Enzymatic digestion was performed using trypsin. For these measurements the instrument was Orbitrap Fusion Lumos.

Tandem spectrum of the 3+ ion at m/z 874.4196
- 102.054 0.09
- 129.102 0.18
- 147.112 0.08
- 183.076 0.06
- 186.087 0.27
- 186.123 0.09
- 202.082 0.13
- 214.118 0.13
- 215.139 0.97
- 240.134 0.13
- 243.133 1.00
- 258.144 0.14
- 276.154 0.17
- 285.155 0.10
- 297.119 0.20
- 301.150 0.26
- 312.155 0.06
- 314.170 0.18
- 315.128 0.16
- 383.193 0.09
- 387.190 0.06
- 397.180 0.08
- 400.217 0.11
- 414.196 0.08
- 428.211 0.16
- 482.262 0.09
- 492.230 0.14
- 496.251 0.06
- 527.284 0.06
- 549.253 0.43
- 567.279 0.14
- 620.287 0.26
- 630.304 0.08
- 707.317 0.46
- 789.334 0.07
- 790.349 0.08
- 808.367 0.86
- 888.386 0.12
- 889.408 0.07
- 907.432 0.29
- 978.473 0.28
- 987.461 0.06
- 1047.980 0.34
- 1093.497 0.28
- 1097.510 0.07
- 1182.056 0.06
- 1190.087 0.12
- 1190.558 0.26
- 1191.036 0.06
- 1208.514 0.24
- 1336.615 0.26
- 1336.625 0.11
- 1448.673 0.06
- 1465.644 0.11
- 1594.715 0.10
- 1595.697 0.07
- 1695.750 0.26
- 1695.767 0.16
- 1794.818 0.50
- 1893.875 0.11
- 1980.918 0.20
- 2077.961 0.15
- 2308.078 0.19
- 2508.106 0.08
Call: IEANVNSVVTEEKDDAVTSAGSEEK
Match confidence: almost certain
Elemental formula: C107H177N29O47
Calculated monoisotopic mass: 2620.2352 Da
Mass error: +0.7 ppm
Intensity explained: 83%
Backbone bonds with an ion: 22 of 24
Stretches of unproven order: I1-E2, S22-E23
Fragment annotation:
y1+ +K 147.112
y2+ +E 276.154
y4+ +SE 492.230
y5+ +G 549.253
y6+ +A 620.287
y7+ +S 707.317
y8+ +T 808.367
y9+ +V 907.432
y10+ +A 978.473
y11+ +D 1093.497
y12+ +D 1208.514
y13+ +K 1336.625
y14+ +E 1465.644
y15+ +E 1594.715
y16+ +T 1695.750
y17+ +V 1794.818
y18+ +V 1893.875
y19+ +S 1980.918
y20++ +N 1047.980
y21++ +V 1097.510
y22+ +N 2308.078
b2+ +IE 243.133
b3+ +A 314.170
b4+ +N 428.211
b5+ +V 527.284
y1-H2O+ 129.102
y2-H2O+ 258.144
y3-H2O+ 387.190
y8-H2O+ 790.349
y15-NH3++ 789.334
y17-NH3++ 889.408
y20-NH3+ 2077.961
a2+ 215.139
a4+ 400.217
AN internal 186.087
NV-CO internal 186.123
NS internal 202.082
NV internal 214.118
ANV internal 285.155
EAN-H2O internal 297.119
VNS internal 301.150
EAN internal 315.128
EANV internal 414.196
imm. E 102.054